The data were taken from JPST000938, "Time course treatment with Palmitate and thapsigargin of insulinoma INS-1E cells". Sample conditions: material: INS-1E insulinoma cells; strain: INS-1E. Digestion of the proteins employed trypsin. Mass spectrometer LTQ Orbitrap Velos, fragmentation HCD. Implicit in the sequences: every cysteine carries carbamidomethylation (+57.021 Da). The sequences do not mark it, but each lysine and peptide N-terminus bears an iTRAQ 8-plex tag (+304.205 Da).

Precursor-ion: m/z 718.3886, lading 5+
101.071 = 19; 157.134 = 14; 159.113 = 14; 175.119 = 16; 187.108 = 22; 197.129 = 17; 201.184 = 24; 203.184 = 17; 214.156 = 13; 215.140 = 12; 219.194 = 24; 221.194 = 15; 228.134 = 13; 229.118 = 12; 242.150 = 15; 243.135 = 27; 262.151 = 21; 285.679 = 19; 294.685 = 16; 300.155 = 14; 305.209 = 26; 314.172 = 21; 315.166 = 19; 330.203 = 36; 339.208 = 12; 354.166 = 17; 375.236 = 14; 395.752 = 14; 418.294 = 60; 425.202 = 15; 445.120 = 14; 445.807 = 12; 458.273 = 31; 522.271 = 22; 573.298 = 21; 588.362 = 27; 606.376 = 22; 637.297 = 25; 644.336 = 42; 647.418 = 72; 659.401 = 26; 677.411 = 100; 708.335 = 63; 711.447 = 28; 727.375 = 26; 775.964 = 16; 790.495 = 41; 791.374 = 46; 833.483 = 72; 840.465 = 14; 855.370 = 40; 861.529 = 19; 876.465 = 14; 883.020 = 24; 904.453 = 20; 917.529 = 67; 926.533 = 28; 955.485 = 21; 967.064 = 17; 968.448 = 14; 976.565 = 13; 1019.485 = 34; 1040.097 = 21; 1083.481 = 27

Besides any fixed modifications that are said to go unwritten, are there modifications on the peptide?
Yes - oxidation on M21 and oxidation on M24.

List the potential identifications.
  LTSAIAKQEDVSVQLEALDIM[+15.9949]ADM[+15.9949]LSR (99%)

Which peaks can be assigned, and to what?
101.071 is imm. Q, 159.113 is internal VS-CO, 175.119 is y1, 187.108 is internal VS, 214.156 is internal QL-CO, 215.140 is internal LE-CO, 228.134 is internal VQ, 229.118 is internal LD, 242.150 is internal QL, 243.135 is internal LE, 262.151 is y2, 300.155 is internal ALD, 305.209 is intact tag, 314.172 is internal LEA, 315.166 is internal SVQ, 375.236 is y3, 418.294 is b1, 458.273 is y4-CH4SO, 522.271 is y4, 573.298 is y5-CH4SO, 588.362 is b3-H2O, 606.376 is b3, 637.297 is y5, 644.336 is y6-CH4SO, 647.418 is b7++, 659.401 is b4-H2O, 677.411 is b4, 708.335 is y6, 711.447 is b8++, 775.964 is b9++, 790.495 is b5, 791.374 is y7-CH4SO, 833.483 is b10++, 855.370 is y7, 861.529 is b6, 883.020 is b11++, 904.453 is y8-CH4SO, 917.529 is b12-H2O++, 926.533 is b12++, 967.064 is b13-H2O++, 968.448 is y8, 1019.485 is y18++, 1040.097 is b14++, 1083.481 is y9

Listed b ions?
b1, b3, b4, b5, b6, b7, b8, b9, b10, b11, b12 and b14.

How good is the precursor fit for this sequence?
Using the theoretical m/z of 718.3882, one obtains an error of +0.5 ppm.